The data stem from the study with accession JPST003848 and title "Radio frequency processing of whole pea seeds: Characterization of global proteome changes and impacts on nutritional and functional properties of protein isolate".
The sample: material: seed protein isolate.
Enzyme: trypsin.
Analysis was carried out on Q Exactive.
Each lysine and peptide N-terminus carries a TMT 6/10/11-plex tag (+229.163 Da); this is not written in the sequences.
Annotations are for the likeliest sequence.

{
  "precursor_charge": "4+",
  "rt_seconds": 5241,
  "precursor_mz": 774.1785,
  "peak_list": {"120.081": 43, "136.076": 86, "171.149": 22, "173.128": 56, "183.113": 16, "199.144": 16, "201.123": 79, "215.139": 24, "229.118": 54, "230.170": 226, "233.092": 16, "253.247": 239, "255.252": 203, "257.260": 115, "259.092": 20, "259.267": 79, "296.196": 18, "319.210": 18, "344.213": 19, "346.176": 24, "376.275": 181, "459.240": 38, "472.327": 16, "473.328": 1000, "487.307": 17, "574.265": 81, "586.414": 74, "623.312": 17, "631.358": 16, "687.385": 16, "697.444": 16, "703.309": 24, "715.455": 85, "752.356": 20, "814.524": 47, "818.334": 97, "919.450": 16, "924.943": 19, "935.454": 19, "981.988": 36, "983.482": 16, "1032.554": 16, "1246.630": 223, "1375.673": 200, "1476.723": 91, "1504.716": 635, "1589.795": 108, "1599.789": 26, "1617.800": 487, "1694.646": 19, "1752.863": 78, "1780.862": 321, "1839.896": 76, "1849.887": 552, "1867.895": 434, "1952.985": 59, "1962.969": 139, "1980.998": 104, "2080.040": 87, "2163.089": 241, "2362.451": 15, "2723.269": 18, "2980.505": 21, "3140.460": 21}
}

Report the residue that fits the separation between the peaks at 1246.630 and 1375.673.
The separation is 129.043, consistent with glutamate (E) at residue mass 129.043.

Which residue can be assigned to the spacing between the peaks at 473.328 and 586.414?
The gap comes to 113.086. The residue that fits is leucine or isoleucine (L/I), residue mass 113.084.

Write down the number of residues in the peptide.
21 residues in total.

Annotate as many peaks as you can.
473.328 y2+; 1504.716 b9+; 1849.887 b12-H2O+; 1617.800 b10+; 1867.895 b12+; 1780.862 b11+; 2163.089 b15-H2O+; 230.170 cleaved tag; 1246.630 b7+; 1375.673 b8+; 376.275 y1+; 1962.969 b13-H2O+; 1589.795 a10+; 818.334 b5+; 1476.723 a9+; 2080.040 b14+; 136.076 Imm-Y; 715.455 y4+; 574.265 b3+; 201.123 SL internal; 1752.863 a11+; 1839.896 a12+; 586.414 y3+; 173.128 SL-CO internal; 229.118 VE internal; 814.524 y5+; 459.240 b2+; 981.988 b13-H2O++; 1599.789 b10-H2O+; 703.309 b4+; 171.149 VV-CO internal; 259.092 EE internal; 344.213 b1+; 487.307 KE internal; 697.444 y4-H2O+; 183.113 SL-H2O internal; 199.144 VV internal; 687.385 AKEE internal

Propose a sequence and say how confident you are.
NDDEDAKEELYSLVTVVEIPK - high, 99%

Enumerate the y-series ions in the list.
y1, y2, y3, y4 and y5.

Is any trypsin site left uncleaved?
Missed cleavages: 1; C-terminal to K7.